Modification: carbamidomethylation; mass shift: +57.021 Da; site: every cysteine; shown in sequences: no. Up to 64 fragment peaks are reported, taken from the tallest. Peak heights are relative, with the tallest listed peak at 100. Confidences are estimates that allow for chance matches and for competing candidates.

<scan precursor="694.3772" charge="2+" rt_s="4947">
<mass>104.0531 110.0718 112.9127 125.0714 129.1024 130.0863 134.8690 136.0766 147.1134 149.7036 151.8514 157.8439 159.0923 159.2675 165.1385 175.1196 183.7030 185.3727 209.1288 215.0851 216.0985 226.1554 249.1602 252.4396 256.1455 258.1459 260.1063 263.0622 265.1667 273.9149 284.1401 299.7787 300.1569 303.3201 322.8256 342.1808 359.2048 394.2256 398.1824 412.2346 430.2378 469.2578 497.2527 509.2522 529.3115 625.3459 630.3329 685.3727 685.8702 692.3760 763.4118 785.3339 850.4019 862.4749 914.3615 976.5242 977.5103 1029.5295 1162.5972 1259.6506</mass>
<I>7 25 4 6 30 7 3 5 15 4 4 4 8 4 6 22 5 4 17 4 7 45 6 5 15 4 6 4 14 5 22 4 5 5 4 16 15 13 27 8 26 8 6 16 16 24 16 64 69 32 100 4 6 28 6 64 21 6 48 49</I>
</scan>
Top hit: KPWNVAYVAPSR - firm
Error: -0.7 ppm | Bond coverage: 10 of 11 | Protein match: Glycine--tRNA ligase alpha subunit (glyQ, P56453) | Location: 47-58 | Precursor neutral mass: 1386.740 Da
Assignments: {"136.08": "immonium Y", "159.09": "immonium W", "175.12": "y1", "209.13": "b2-NH3", "226.16": "b2", "256.15": "PW-CO internal", "284.14": "PW internal", "342.18": "y3-NH3", "359.20": "y3", "394.23": "b3-H2O", "398.18": "PWN internal", "412.23": "b3", "430.24": "y4", "497.25": "PWNV internal", "509.25": "b4-NH3", "529.31": "y5", "625.35": "b5", "630.33": "y11^2", "685.37": "prec-H2O^2", "685.87": "prec-NH3^2", "692.38": "y6", "763.41": "y7", "862.47": "y8", "976.52": "y9", "1162.60": "y10", "1259.65": "y11"}

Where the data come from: Recorded for this sample: organism: Helicobacter pylori. Digested with trypsin.